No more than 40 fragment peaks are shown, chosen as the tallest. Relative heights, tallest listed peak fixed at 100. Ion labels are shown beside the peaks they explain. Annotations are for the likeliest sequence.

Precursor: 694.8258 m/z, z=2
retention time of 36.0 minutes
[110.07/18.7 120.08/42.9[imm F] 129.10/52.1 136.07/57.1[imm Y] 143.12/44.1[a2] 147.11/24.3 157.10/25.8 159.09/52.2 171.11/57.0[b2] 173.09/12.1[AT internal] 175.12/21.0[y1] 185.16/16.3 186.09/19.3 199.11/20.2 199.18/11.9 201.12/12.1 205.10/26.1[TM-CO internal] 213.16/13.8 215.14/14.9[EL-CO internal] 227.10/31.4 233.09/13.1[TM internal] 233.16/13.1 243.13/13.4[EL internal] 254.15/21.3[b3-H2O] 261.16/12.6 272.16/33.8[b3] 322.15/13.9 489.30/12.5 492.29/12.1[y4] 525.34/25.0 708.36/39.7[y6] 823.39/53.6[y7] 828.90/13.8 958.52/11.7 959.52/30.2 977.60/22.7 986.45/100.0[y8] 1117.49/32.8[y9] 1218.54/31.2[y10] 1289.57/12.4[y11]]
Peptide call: VATMYDSELGFR
Probability: 99%
Lower-ranked matches: none
Modifications: none
Formula: C61H93N15O20S
Calculated monoisotopic mass: 1387.6442 Da
Error: -5.1 ppm
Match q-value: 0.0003
Measured neutral mass: 1387.637 Da
Order taken from the database: S7-E8, L9-F11

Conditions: Conditions of this sample: organism: human gut metagenome; material: feces (ex vivo cultured gut microbiota). The protein sample was treated with trypsin for digestion. Note that the data were acquired on Orbitrap Exploris 480 with HCD fragmentation.